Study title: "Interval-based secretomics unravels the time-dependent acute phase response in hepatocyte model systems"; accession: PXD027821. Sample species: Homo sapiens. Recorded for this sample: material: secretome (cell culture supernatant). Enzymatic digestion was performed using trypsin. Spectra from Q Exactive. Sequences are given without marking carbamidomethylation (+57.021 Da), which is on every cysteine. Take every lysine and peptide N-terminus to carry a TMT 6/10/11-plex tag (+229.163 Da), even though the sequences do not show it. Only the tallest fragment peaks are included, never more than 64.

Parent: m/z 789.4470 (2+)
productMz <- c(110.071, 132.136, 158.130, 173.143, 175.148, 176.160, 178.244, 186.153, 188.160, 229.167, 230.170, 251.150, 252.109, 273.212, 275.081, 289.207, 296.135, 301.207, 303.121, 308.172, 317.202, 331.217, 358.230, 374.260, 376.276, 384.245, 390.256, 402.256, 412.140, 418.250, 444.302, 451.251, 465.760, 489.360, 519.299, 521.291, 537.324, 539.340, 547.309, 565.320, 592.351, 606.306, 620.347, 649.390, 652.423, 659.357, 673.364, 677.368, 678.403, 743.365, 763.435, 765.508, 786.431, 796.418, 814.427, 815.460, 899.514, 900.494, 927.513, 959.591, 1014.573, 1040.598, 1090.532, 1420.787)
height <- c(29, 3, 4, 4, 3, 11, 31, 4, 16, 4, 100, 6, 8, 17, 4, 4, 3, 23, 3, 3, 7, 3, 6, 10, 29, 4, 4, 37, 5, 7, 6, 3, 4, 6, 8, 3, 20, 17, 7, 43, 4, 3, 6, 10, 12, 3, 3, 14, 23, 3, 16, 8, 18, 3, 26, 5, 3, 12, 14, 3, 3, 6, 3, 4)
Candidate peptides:
1) ATYIHNCLK 0.99
PTMs: only the fixed ones | Formula: C65[13C]8H118N16[15N]2O18S | Precursor mass error: -0.4 ppm | Bond coverage: 8 of 8 | Protein: Vacuolar protein sorting-associated protein VTA1 homolog (VTA1, Q9NP79) | Species: Homo sapiens
Labelled peaks: [(230.170, "whole tag"), (565.320, "b3"), (402.256, "b2"), (376.276, "y1"), (110.071, "imm(H)"), (678.403, "b4"), (301.207, "b1"), (537.324, "a3"), (273.212, "a1"), (763.435, "y4"), (900.494, "y5"), (649.390, "y3"), (374.260, "a2"), (252.109, "HN internal"), (547.309, "b3-H2O"), (251.150, "IH internal"), (489.360, "y2"), (412.140, "HNC internal"), (815.460, "b5"), (275.081, "NC internal"), (384.245, "b2-H2O")]